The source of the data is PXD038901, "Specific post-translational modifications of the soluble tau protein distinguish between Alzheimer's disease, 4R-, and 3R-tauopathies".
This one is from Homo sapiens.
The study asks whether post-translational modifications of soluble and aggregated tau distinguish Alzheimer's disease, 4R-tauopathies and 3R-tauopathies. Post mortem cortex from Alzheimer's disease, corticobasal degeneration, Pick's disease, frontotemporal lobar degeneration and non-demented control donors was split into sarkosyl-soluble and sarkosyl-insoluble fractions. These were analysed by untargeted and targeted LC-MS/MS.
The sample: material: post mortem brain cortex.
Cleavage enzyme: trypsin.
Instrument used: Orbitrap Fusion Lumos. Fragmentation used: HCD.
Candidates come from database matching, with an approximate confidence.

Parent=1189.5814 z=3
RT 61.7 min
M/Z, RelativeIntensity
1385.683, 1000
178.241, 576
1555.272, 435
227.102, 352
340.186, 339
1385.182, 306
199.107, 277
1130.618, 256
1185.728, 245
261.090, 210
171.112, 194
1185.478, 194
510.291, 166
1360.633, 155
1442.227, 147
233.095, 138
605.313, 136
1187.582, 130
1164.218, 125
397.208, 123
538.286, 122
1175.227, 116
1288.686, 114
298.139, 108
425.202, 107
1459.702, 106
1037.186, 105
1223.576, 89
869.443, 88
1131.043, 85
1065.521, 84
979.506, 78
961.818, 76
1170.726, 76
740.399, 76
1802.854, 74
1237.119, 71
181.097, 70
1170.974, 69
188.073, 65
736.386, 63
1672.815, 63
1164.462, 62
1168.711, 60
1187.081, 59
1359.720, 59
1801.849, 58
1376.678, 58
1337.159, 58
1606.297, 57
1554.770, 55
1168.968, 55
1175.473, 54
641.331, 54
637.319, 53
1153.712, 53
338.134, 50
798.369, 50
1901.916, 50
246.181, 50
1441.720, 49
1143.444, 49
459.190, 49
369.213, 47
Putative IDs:
  MEPTPELPAEVLMVEVENVVHEDFQVTEEVK 90%
Formula: C157H248N36O54S2
Matched intensity: 36%
Bond coverage: 13 of 30
Protein: Lon protease homolog, mitochondrial (LONP1, P36776)
Protein's organism: Homo sapiens
Neutral mass: 3565.722 Da
Peptide ends: one end was not made by the enzyme
Fragment assignments:
233.095 → a2+
246.181 → y2+
261.090 → b2+
298.139 → int. PAE
340.186 → int. PEL
397.208 → int. PAEV
425.202 → int. EPTP
459.190 → b4+
510.291 → int. PAEVL
538.286 → int. PTPEL
605.313 → y5+
637.319 → int. PELPAE
641.331 → int. PAEVLM
798.369 → b7+
979.506 → y8+
1187.081 → y20++
1187.582 → y20++ iso1
1223.576 → y10+
1360.633 → y11+
1376.678 → y24-NH3++
1385.182 → y24++
1441.720 → y25++
1442.227 → y25++ iso1
1459.702 → y12+
1554.770 → y27++
1672.815 → y14+
1801.849 → y15+
1802.854 → y15+ iso1